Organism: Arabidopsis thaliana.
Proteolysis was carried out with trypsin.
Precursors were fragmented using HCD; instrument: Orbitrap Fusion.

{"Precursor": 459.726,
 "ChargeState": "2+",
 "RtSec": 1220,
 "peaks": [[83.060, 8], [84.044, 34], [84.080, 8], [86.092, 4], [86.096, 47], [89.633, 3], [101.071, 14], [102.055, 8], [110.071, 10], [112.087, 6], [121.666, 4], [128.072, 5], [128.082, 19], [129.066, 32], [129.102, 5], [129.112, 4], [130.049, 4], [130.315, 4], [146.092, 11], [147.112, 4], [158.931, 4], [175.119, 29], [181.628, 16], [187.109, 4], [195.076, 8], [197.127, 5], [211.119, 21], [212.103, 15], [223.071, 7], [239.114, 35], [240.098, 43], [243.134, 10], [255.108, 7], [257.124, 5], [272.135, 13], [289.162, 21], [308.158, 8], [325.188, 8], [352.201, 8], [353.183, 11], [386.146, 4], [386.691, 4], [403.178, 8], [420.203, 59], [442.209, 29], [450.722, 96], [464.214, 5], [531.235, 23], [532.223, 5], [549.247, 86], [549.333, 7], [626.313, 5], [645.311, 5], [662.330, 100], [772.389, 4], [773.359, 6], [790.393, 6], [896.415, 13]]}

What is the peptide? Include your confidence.
QQLEMNR
Confidence in the match: high

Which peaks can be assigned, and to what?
{"84.04": "Imm-E-18", "86.10": "Imm-L/I", "101.07": "a(1)", "102.06": "Imm-E", "112.09": "Imm-R-17", "129.11": "Imm-R", "175.12": "y(1)", "239.11": "b(2)-18", "240.10": "b(2)-17", "243.13": "internal LE", "257.12": "b(2)", "272.14": "y(2)-17", "289.16": "y(2)", "352.20": "b(3)-18", "353.18": "b(3)-17", "386.69": "y(6)-18(2+)", "403.18": "y(3)-17", "420.20": "y(3)", "450.72": "parent-18(2+)", "531.24": "y(4)-18", "532.22": "y(4)-17", "549.25": "y(4)", "645.31": "y(5)-17", "662.33": "y(5)", "772.39": "y(6)-18", "773.36": "y(6)-17", "790.39": "y(6)"}

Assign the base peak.
m/z 662.330 is due to y(5), that is, the last 5 residues (LEMNR), charge 1+.